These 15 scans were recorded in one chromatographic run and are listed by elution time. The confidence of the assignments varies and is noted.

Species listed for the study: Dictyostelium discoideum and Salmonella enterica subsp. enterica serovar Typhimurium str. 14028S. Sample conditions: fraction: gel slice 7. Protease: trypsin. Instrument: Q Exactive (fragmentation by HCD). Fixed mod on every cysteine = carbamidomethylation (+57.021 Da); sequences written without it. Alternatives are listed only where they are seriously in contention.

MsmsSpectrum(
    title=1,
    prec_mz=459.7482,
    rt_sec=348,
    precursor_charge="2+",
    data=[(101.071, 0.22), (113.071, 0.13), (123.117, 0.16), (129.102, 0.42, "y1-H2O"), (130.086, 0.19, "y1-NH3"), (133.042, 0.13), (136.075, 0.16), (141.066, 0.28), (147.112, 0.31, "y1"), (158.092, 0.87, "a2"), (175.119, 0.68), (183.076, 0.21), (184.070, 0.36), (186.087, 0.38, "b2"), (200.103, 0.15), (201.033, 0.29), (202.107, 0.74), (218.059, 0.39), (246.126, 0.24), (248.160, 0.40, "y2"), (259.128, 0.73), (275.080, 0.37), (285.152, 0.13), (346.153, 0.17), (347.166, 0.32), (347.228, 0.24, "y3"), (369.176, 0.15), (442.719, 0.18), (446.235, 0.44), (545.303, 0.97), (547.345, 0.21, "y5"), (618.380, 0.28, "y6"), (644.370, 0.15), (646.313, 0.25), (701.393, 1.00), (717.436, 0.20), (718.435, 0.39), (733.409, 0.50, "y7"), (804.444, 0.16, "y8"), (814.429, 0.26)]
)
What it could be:
1) NADASLVTK [very strong]

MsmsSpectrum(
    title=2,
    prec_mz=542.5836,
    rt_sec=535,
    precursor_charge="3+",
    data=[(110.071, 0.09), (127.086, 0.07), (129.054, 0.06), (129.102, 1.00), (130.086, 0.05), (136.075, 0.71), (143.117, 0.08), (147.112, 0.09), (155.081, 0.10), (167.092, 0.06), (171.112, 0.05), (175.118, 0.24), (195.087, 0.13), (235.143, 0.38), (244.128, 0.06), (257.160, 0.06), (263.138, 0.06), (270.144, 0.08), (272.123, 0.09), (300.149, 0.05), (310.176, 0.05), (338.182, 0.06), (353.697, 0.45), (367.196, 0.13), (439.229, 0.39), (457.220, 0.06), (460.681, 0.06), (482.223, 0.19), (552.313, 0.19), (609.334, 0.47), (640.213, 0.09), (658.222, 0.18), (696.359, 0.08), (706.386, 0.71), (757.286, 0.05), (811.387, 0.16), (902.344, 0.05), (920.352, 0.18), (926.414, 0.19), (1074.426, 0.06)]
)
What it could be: no confident match

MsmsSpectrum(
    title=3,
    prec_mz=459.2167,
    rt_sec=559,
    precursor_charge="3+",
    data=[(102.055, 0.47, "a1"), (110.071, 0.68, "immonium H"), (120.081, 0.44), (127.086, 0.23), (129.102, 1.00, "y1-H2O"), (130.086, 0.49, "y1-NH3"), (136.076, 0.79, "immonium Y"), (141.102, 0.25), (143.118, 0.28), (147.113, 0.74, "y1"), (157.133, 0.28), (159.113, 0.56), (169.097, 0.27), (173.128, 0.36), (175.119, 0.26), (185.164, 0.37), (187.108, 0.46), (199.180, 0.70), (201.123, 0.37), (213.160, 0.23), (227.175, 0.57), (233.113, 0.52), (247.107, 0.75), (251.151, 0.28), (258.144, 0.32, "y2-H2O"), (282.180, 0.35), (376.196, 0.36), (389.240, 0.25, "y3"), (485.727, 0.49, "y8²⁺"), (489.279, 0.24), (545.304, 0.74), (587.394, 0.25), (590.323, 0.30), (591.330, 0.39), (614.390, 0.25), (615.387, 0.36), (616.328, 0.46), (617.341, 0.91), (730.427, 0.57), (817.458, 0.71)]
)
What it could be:
1) EYIHAEEDLEK [moderate]

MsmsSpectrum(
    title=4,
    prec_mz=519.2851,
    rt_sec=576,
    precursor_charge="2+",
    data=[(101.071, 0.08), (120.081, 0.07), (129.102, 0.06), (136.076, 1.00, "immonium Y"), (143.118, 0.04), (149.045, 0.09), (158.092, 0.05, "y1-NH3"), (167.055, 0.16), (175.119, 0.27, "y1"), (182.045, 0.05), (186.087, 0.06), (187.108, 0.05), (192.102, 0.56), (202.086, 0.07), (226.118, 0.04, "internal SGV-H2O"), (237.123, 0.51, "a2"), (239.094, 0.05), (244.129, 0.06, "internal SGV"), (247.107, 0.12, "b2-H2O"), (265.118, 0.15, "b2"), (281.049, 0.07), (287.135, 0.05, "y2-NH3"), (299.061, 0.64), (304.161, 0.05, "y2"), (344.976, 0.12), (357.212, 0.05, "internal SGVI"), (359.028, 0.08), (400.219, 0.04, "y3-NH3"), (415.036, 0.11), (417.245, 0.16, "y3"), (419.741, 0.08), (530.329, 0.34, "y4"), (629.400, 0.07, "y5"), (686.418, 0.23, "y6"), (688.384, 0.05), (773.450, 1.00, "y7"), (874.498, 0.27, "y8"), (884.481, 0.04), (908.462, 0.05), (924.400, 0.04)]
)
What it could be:
1) YTSGVIIER [very strong]

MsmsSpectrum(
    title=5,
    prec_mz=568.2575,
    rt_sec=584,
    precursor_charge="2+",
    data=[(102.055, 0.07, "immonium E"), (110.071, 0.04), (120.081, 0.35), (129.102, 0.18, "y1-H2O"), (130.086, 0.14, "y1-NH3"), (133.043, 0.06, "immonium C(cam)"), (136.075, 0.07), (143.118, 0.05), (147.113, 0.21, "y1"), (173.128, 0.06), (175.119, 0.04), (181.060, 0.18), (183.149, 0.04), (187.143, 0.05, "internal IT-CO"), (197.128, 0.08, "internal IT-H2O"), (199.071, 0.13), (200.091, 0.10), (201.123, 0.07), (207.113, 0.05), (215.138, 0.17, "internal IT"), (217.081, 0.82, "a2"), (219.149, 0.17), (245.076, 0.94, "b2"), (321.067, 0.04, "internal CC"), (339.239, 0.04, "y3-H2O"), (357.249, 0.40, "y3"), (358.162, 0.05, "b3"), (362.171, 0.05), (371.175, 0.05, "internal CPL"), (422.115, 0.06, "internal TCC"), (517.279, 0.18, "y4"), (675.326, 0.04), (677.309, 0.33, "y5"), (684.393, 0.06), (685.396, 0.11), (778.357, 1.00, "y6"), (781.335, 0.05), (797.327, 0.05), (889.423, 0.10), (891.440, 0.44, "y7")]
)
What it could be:
1) DEITCCPLK [strong]

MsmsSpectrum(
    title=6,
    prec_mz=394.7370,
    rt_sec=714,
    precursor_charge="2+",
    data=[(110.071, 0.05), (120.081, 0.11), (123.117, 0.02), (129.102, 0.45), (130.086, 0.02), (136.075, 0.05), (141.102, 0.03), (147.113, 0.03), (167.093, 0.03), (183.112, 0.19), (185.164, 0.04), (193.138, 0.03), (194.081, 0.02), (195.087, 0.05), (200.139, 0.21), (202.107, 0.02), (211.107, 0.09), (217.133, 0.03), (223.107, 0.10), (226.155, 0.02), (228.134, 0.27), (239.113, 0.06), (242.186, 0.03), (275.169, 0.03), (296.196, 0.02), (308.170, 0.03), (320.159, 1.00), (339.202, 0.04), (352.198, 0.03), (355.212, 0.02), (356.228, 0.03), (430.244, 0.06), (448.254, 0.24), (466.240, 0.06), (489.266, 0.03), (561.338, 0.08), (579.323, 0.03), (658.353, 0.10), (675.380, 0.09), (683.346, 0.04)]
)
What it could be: unknown

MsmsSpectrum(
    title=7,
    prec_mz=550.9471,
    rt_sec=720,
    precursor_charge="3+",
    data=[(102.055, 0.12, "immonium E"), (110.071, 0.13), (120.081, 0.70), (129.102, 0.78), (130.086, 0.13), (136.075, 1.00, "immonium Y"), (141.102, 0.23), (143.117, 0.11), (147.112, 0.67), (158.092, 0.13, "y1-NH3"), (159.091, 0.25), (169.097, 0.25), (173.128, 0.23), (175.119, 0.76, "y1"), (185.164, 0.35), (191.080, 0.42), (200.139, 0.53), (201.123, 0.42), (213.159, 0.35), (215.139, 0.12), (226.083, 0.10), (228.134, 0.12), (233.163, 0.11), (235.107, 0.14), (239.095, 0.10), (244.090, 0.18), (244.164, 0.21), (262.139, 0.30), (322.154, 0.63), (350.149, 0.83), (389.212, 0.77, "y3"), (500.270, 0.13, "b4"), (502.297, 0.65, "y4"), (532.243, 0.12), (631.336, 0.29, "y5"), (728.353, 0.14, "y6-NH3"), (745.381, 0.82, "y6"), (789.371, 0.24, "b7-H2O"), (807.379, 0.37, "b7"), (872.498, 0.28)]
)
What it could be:
1) KEEIYGSVNEIVDR [very strong]

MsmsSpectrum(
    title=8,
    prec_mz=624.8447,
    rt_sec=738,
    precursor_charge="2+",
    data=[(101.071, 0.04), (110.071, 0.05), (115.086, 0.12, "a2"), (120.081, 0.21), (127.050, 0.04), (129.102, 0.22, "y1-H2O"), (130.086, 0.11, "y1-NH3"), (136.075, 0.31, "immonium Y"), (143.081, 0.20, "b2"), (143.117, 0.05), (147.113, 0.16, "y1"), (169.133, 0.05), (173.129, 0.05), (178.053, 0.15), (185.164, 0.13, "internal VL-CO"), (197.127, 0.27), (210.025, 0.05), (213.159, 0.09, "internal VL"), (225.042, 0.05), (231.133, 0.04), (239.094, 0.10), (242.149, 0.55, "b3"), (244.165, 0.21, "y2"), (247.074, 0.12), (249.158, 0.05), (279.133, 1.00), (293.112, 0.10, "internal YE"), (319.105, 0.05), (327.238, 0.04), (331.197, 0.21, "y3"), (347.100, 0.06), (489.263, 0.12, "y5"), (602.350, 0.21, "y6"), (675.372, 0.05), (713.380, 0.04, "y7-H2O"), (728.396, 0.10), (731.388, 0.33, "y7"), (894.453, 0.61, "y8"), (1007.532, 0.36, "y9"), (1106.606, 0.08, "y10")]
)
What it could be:
1) AAVLYEIGTSPK [very strong]

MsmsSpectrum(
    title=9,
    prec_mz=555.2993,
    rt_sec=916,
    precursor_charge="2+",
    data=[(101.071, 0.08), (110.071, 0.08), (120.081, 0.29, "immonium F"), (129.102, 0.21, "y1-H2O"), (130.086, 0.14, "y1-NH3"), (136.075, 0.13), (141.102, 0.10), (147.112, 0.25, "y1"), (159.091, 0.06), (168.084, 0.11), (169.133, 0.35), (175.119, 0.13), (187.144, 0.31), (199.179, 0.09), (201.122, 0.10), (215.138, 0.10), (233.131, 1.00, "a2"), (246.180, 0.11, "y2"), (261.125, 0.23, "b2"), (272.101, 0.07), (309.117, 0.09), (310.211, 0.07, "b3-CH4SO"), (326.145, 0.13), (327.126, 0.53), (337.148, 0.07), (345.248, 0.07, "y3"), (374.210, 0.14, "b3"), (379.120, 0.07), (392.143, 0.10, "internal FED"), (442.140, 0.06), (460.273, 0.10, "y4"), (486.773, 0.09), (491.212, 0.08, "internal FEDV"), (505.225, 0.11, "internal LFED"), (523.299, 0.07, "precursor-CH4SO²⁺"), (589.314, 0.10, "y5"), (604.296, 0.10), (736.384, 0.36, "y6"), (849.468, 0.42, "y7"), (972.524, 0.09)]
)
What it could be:
1) M(ox)ILFEDVVK [very strong]

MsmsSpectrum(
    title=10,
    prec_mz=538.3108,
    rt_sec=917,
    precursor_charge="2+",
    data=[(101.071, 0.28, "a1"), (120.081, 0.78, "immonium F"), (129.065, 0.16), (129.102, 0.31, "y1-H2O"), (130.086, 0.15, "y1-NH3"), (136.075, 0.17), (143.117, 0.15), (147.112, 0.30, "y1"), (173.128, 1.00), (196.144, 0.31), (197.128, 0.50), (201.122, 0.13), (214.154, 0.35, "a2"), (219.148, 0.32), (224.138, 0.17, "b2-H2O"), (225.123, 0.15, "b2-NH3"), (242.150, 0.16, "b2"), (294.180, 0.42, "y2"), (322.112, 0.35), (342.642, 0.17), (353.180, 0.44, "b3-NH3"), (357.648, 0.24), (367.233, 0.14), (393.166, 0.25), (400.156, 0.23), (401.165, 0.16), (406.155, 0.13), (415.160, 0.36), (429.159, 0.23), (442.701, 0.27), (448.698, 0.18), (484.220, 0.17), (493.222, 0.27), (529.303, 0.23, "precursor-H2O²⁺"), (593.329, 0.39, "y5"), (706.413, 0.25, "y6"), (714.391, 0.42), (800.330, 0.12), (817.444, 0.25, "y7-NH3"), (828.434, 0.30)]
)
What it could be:
1) QIQLGIEFK [strong]

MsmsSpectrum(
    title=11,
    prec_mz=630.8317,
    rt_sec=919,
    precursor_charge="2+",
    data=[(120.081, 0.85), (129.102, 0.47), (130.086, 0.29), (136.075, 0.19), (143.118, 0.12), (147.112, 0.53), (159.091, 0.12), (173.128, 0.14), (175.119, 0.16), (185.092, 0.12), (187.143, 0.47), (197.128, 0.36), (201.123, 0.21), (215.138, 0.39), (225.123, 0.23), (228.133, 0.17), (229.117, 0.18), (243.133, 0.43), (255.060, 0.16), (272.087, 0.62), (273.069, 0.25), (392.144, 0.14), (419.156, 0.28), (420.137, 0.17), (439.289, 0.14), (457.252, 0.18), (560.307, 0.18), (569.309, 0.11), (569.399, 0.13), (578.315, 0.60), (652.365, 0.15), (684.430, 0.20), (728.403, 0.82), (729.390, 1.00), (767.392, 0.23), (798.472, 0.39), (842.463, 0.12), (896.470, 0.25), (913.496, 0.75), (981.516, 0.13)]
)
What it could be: none found

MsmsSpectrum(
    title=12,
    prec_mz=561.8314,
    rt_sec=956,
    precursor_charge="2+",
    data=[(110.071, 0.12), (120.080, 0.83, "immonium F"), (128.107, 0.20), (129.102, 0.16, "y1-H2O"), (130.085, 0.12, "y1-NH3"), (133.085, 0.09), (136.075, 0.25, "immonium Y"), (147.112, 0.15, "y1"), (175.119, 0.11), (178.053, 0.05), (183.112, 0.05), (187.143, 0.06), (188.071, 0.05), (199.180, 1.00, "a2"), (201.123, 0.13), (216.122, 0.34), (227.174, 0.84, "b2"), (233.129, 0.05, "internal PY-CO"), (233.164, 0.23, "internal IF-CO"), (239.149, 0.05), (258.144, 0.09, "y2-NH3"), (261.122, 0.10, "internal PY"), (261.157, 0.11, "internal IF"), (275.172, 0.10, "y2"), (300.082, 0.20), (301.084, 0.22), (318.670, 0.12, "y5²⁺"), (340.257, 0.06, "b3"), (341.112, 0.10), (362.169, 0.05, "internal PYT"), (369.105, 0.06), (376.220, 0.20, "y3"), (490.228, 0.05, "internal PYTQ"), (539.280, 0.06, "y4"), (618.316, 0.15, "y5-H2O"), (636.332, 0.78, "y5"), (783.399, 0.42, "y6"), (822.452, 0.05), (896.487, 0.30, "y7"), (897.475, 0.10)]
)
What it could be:
1) LLIFPYTQK [very strong]

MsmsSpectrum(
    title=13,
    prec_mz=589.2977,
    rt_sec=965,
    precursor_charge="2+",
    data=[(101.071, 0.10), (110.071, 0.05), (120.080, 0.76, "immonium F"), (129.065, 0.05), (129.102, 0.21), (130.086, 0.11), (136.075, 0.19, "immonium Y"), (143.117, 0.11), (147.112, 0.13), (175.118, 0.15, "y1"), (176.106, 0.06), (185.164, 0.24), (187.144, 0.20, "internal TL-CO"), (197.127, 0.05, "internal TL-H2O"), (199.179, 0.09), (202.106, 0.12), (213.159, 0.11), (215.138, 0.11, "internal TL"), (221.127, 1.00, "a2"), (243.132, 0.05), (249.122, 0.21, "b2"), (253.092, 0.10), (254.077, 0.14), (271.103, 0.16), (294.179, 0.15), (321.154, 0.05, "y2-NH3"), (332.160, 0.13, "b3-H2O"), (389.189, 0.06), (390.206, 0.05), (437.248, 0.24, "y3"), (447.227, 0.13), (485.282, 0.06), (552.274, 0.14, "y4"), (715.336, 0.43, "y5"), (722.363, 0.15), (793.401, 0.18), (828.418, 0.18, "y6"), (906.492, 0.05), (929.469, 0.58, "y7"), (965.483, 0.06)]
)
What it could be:
1) TFTLYDVYR [very strong]

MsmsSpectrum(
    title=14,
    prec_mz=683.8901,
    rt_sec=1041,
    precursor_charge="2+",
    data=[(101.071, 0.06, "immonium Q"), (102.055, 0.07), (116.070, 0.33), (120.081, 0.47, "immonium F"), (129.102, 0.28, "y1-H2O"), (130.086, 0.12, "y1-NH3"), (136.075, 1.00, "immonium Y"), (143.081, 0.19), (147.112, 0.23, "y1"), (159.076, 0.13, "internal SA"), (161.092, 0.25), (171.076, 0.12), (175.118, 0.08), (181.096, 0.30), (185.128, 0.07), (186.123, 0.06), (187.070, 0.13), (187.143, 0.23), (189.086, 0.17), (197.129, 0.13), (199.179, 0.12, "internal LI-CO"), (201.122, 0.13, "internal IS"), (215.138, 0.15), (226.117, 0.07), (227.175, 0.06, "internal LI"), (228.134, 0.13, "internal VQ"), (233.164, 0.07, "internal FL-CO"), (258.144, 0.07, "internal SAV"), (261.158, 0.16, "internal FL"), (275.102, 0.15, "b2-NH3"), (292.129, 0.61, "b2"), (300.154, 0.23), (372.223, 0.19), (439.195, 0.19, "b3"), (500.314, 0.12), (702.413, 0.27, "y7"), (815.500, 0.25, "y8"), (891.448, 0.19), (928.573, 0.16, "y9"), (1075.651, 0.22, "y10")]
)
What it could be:
1) YQFLISAVQAVK [strong]

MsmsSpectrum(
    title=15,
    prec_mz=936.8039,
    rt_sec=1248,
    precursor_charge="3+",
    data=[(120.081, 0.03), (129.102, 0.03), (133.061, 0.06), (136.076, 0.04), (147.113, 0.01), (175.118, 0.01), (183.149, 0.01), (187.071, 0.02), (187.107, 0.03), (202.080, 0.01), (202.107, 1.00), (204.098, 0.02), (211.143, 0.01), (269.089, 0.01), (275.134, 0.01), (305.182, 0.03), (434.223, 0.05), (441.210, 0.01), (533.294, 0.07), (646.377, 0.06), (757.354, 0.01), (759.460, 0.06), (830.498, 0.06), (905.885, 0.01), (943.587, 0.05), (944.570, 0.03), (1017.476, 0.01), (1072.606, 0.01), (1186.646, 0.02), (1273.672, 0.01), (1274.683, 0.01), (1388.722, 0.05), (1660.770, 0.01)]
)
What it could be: no peptide assigned